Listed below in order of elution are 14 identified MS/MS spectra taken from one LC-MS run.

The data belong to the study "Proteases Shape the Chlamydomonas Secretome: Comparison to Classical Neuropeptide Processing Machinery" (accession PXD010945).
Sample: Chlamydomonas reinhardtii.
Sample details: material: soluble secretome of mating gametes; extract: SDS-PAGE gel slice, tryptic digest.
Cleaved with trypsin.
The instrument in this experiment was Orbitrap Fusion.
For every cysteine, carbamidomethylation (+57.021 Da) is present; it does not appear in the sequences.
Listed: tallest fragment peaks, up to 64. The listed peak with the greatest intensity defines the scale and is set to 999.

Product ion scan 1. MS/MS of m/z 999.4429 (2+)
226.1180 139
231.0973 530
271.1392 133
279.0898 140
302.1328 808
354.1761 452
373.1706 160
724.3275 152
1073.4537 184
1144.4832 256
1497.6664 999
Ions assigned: QP internal (226.1180) | b2 (231.0973) | AAQ internal (271.1392) | b3 (302.1328) | QPQ internal (354.1761) | b4 (373.1706) | y6 (724.3275) | y9 (1073.4537) | y10 (1144.4832) | y13 (1497.6664)
Proposed sequence: TEAAQPQQAAYDANDYNK
Est. probability: 90%
Modifications: none
Mass error: -2.5 ppm
Cleavages seen: 7 of 17
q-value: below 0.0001

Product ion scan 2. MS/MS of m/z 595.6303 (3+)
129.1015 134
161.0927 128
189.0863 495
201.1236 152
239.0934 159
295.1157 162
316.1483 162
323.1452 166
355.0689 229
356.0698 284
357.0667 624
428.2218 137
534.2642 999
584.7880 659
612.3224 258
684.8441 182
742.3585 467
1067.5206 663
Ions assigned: a2 (161.0927) | b2 (189.0863) | SL internal (201.1236) | SLD internal (316.1483) | y8++ (428.2218) | y10++ (534.2642) | y11++ (584.7880) | y6 (612.3224) | y13++ (684.8441) | y14++ (742.3585) | y10 (1067.5206)
Proposed sequence: TSLDSLTPDKDHGVSGR
Est. probability: 90%
Modifications: none
Mass error: -0.6 ppm
Cleavages seen: 7 of 16
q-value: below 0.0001

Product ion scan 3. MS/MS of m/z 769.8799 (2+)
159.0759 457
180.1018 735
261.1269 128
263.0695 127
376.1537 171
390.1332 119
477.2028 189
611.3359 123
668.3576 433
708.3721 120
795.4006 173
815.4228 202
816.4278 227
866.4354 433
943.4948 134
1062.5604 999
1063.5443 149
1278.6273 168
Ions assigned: AS internal (159.0759) | b2 (261.1269) | M[Oxidation]D internal (263.0695) | b3 (376.1537) | b4 (477.2028) | y8 (708.3721) | y9 (795.4006) | y10 (866.4354) | y12 (1062.5604) | y14 (1278.6273)
Proposed sequence: LM[Oxidation]DTPVASAGGAAFSK
Est. probability: 90%
Modifications: oxidation on M2
Mass error: +0.4 ppm
Cleavages seen: 6 of 15
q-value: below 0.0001

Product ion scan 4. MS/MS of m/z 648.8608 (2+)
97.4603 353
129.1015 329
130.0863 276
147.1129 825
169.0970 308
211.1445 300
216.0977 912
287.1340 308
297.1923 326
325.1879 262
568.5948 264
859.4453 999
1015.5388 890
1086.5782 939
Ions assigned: y1-H2O (129.1015) | y1-NH3 (130.0863) | y1 (147.1129) | PA internal (169.0970) | b2 (211.1445) | PAGV internal (325.1879) | y8 (859.4453) | y10 (1015.5388) | y11 (1086.5782)
Proposed sequence: LPAGVADQVEAVK
Est. probability: 90%
Modifications: none
Mass error: -1.1 ppm
Cleavages seen: 4 of 12
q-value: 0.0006

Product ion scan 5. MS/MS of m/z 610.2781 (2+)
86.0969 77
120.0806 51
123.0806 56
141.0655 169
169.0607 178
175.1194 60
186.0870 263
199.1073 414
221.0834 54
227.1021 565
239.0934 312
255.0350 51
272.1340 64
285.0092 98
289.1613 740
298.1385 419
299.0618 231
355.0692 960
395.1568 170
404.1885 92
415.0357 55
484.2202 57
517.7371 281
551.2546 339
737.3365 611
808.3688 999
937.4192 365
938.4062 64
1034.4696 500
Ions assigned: immonium F (120.0806) | b2-NH3 (169.0607) | y1 (175.1194) | b2 (186.0870) | PE-CO internal (199.1073) | PE internal (227.1021) | y2-NH3 (272.1340) | y2 (289.1613) | PEA internal (298.1385) | b4-NH3 (395.1568) | y3 (404.1885) | PEAW internal (484.2202) | y8++ (517.7371) | y4 (551.2546) | y5 (737.3365) | y6 (808.3688) | y7 (937.4192) | y8 (1034.4696)
Proposed sequence: ANPEAWFDNR
Est. probability: 99%
Modifications: none
Mass error: -0.1 ppm
Cleavages seen: 8 of 9
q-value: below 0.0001

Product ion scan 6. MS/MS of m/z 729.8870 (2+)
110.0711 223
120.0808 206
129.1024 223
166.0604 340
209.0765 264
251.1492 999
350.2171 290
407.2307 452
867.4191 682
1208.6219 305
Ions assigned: immonium H (110.0711) | y1-H2O (129.1024) | b2 (251.1492) | b3 (350.2171) | y3 (407.2307) | y7 (867.4191) | y10 (1208.6219)
Proposed sequence: IHVELPEAYPYK
Est. probability: 90%
Modifications: none
Mass error: +2.7 ppm
Cleavages seen: 4 of 11
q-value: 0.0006

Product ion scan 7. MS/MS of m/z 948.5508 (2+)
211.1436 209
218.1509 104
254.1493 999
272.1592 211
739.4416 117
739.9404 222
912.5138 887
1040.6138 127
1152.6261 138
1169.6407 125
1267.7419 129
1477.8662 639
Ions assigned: PL internal (211.1436) | y2 (218.1509) | b3-H2O (254.1493) | b3 (272.1592) | y14++ (739.4416) | y9 (912.5138) | y10 (1040.6138) | y12 (1267.7419) | y14 (1477.8662)
Proposed sequence: ATVFPLVQKPALNDLAAK
Est. probability: 90%
Modifications: none
Mass error: -0.5 ppm
Cleavages seen: 6 of 17
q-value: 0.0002

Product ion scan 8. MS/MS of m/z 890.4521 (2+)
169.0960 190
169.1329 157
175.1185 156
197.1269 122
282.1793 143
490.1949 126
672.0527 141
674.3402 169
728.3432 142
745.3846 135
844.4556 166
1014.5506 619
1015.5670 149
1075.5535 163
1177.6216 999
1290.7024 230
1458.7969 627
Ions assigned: PA internal (169.0960) | y1 (175.1185) | PAI internal (282.1793) | b5 (490.1949) | y6 (674.3402) | y7-NH3 (728.3432) | y7 (745.3846) | y8 (844.4556) | y10 (1014.5506) | y11 (1177.6216) | y12 (1290.7024) | y14 (1458.7969)
Proposed sequence: SSM[Oxidation]PAIYGIVAAAEVER
Est. probability: 99%
Modifications: oxidation on M3
Mass error: +1.3 ppm
Cleavages seen: 8 of 16
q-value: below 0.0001

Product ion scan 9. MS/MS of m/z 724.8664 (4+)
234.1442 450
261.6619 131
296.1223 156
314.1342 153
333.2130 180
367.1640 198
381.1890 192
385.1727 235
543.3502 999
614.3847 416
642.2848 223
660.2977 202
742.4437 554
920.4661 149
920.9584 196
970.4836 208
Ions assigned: y2 (234.1442) | b3-H2O (314.1342) | y3 (333.2130) | b4-H2O (385.1727) | y5 (543.3502) | y6 (614.3847) | b6-H2O (642.2848) | b6 (660.2977) | y8 (742.4437) | y18++ (920.4661)
Proposed sequence: ETTAWALGQVFEQVHGAEAEGAAPIVSK
Est. probability: 90%
Modifications: none
Mass error: -1.3 ppm
Cleavages seen: 7 of 27
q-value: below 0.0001

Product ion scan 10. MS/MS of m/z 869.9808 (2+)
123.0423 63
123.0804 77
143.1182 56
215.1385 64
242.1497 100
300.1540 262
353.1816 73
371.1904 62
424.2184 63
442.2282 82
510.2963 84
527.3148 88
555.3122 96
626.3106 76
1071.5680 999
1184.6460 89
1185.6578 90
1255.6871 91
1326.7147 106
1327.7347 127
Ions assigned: a2 (215.1385) | IQ internal (242.1497) | b3 (300.1540) | IQE-H2O internal (353.1816) | IQE internal (371.1904) | IQEA internal (442.2282) | a6 (527.3148) | b6 (555.3122) | PSIQEA internal (626.3106) | y10 (1071.5680) | y11 (1184.6460) | y11 isotope (1185.6578) | y12 (1255.6871) | y13 (1326.7147)
Proposed sequence: LEGLAALPSIQEALADK
Est. probability: 90%
Modifications: none
Mass error: -2.4 ppm
Cleavages seen: 5 of 16
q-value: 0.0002

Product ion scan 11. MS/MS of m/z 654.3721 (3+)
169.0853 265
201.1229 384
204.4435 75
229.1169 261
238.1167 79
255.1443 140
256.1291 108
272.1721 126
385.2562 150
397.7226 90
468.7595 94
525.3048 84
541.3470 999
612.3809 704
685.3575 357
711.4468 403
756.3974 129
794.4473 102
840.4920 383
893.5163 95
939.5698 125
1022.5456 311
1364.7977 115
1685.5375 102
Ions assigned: a2 (201.1229) | b2 (229.1169) | PGT-H2O internal (238.1167) | y2-NH3 (255.1443) | PGT internal (256.1291) | y2 (272.1721) | y3 (385.2562) | PGTVAV internal (525.3048) | y5 (541.3470) | y6 (612.3809) | y7 (711.4468) | y8 (840.4920) | y9 (939.5698) | b11 (1022.5456) | y14 (1364.7977)
Proposed sequence: EVPGTLPGTVAVEVAGVLPR
Est. probability: 90%
Modifications: none
Mass error: -2.5 ppm
Cleavages seen: 9 of 19
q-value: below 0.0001

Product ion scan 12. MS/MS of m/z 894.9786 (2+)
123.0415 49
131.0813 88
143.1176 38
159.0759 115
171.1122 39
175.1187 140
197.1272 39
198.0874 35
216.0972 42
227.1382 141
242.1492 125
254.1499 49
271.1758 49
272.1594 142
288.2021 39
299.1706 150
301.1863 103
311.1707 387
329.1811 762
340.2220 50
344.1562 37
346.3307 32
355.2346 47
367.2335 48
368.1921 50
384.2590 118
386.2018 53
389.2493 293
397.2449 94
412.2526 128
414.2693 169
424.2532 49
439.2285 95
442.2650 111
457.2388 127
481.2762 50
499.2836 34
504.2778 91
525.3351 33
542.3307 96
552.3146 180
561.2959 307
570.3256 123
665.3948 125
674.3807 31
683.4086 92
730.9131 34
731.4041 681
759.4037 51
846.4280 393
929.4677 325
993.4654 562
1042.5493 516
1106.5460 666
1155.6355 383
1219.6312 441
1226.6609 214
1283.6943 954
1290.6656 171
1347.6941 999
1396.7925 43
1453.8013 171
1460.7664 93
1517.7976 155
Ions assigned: a2 (131.0813) | IG-CO internal (143.1176) | b2 (159.0759) | IG internal (171.1122) | y1 (175.1187) | AIG internal (242.1492) | b3-H2O (254.1499) | y2-NH3 (271.1758) | b3 (272.1594) | y2 (288.2021) | GIGA internal (299.1706) | a4 (301.1863) | b4-H2O (311.1707) | b4 (329.1811) | AIGI internal (355.2346) | y3 (389.2493) | a5 (414.2693) | b5-H2O (424.2532) | b5 (442.2650) | b6-H2O (481.2762) | b6 (499.2836) | y4 (504.2778) | a7 (542.3307) | b7-H2O (552.3146) | y5 (561.2959) | b7 (570.3256) | b8-H2O (665.3948) | y6 (674.3807) | b8 (683.4086) | y7 (731.4041) | y15++ (759.4037) | y8 (846.4280) | y9-CH4SO (929.4677) | y9 (993.4654) | y10-CH4SO (1042.5493) | y10 (1106.5460) | y11-CH4SO (1155.6355) | y11 (1219.6312) | y13-CH4SO (1283.6943) | y12 (1290.6656) | y13 (1347.6941) | y15-CH4SO (1453.8013) | y14 (1460.7664) | y15 (1517.7976)
Proposed sequence: SAIGIGALLM[Oxidation]DGLGDTIR
Est. probability: 99%
Modifications: oxidation on M10
Mass error: -1.4 ppm
Cleavages seen: 16 of 17
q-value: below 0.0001

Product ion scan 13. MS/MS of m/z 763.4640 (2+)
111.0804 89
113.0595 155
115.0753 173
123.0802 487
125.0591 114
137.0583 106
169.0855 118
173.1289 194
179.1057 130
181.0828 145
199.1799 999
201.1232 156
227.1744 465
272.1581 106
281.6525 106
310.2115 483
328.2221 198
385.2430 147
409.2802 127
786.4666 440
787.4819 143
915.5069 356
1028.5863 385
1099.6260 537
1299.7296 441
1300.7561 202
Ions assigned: TV-CO internal (173.1289) | a2 (199.1799) | TV internal (201.1232) | b2 (227.1744) | TVA internal (272.1581) | b3-H2O (310.2115) | b3 (328.2221) | ITVA internal (385.2430) | b4-H2O (409.2802) | y7 (786.4666) | y8 (915.5069) | y9 (1028.5863) | y10 (1099.6260) | y12 (1299.7296)
Proposed sequence: IITVALEGLENILK
Est. probability: 90%
Modifications: none
Mass error: +0.5 ppm
Cleavages seen: 6 of 13
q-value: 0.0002

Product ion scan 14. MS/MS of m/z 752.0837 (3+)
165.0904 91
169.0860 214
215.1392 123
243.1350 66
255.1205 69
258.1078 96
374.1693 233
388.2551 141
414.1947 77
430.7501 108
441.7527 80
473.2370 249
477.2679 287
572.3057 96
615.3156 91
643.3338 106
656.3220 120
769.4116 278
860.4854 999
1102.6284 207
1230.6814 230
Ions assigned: a2 (215.1392) | b2 (243.1350) | GAE internal (258.1078) | PFE internal (374.1693) | y4 (388.2551) | y8++ (430.7501) | PFEVV internal (572.3057) | b6 (656.3220) | b7 (769.4116) | y8 (860.4854) | y10 (1102.6284) | y12 (1230.6814)
Proposed sequence: LEEVNAILAAGAELPFEVVAAK
Est. probability: 90%
Modifications: none
Mass error: +1.6 ppm
Cleavages seen: 7 of 21
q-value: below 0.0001